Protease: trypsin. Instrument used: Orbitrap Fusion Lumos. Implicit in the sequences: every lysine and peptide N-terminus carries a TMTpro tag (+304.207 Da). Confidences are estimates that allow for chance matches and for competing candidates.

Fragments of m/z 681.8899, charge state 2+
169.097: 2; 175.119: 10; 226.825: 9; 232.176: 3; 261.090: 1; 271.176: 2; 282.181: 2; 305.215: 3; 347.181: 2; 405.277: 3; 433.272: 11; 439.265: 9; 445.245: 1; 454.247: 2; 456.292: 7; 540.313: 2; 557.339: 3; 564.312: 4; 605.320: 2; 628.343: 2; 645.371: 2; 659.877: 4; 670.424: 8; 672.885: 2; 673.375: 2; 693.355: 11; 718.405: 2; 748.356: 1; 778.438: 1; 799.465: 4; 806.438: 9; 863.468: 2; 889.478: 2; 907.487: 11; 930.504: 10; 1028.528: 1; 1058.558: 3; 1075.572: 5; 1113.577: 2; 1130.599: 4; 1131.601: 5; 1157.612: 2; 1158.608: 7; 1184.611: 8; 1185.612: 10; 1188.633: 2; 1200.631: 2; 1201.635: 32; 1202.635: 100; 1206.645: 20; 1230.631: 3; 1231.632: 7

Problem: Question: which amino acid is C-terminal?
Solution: It is arginine (R).

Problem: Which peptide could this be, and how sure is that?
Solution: QMEITPAIR - 99%

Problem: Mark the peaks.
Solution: {"175.119": "y1", "271.176": "y2-NH3", "282.181": "PAI internal", "305.215": "whole tag", "405.277": "a1", "433.272": "b1", "439.265": "y4-NH3", "456.292": "y4", "540.313": "y5-NH3", "557.339": "y5", "564.312": "b2", "670.424": "y6", "672.885": "precursor-H2O^2", "673.375": "precursor-NH3^2", "693.355": "b3", "799.465": "y7", "806.438": "b4", "889.478": "b5-H2O", "907.487": "b5", "930.504": "y8", "1058.558": "b7-NH3", "1075.572": "b7"}

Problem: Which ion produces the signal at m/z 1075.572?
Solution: Ion b7 is the peak at m/z 1075.572: the first 7 residues (QMEITPA), charge 1+.

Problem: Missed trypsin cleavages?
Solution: No missed sites.

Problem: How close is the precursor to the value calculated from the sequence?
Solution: Calculated m/z: 681.8904; error: -0.7 ppm.

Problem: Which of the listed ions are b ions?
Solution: b1, b2, b3, b4, b5 and b7.